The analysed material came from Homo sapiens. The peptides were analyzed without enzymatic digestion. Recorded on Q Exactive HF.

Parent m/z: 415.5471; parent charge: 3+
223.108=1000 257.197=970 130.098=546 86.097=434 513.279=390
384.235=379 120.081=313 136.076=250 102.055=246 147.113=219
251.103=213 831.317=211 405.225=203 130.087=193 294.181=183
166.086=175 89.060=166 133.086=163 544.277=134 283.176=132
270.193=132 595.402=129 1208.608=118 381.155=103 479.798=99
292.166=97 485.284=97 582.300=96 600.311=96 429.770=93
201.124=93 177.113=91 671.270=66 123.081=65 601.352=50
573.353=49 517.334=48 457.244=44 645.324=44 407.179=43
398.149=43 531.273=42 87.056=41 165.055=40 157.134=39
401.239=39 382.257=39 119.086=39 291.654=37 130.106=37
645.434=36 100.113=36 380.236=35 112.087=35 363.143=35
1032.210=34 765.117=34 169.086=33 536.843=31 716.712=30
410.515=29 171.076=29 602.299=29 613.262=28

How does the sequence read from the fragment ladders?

The precursor at m/z 415.5471 with charge 3+ has a neutral mass of 1243.619 Da.

From a start of water plus a proton (19.018), the y ions read from the C-terminal end:
y1 166.086: +147.068 = F
y2 294.181: +128.095 = K
y3 457.244: +163.063 = Y
y4 544.277: +87.033 = S
y5 645.324: +101.047 = T
The last y ion falls 599.30 short of MH+, which corresponds to an unresolved gap

From the N-terminus, the b series, with one proton (1.007) as its origin:
b2 270.193: +269.186 = a gap that may be L/I + R (this step gives no order)
b3 384.235: +114.042 = N
b4 513.279: +129.044 = E
b5 600.311: +87.032 = S

Sequence with mass gaps: [269.186]NESTSYKF.

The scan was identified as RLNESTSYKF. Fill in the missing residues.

269.186 Da is RL, whose residues add up to 269.185.
Calculated mass 1243.620 Da; observed 1243.619 Da.

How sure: near certain
Explained peaks: {"immonium L/I": 86.10, "immonium N": 87.06, "immonium E": 102.06, "immonium R-NH3": 112.09, "immonium F": 120.08, "immonium Y": 136.08, "y(1)": 166.09, "b(2)": 270.19, "b(5)-H2O^2": 291.65, "y(2)": 294.18, "b(3)": 384.24, "y(3)": 457.24, "a(4)": 485.28, "b(4)": 513.28, "b(9)-H2O^2": 531.27, "y(4)": 544.28, "b(5)-H2O": 582.30, "b(5)": 600.31, "y(5)": 645.32}